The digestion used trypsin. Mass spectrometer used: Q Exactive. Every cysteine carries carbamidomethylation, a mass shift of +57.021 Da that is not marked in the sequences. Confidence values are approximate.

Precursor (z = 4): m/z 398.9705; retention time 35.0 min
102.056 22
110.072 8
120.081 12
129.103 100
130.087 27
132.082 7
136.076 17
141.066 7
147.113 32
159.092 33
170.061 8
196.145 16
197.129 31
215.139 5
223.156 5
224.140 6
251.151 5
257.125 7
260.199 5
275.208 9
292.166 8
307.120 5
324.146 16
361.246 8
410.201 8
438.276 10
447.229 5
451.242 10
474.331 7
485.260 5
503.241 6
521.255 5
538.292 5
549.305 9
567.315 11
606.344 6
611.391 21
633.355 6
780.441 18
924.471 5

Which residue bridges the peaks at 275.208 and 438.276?
That is a gap of 163.068, so it matches tyrosine (Y) (residue mass 163.063).

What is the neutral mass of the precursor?
That works out to 1591.853 Da: (m/z − 1.00728) × 4.

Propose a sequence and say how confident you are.
QLADKLEEVEYKK
Reliability: 99%

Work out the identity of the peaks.
147.11 y1 | 275.21 y2 | 438.28 y3 | 567.32 y4 | 924.47 y7 | 451.24 y11+++ | 129.10 y1-H2O | 130.09 y1-NH3 | 549.31 y4-H2O | 224.14 b2-H2O | 410.20 b4-H2O | 102.06 immonium E | 136.08 immonium Y

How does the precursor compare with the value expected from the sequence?
The theoretical m/z is 398.9687, which gives an error of +4.5 ppm.

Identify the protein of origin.
Selenate reductase (FUT82_13445, A0AAE6IV61, Treponema phagedenis), residues 388 to 400; it is shared, with other genes numbering 1.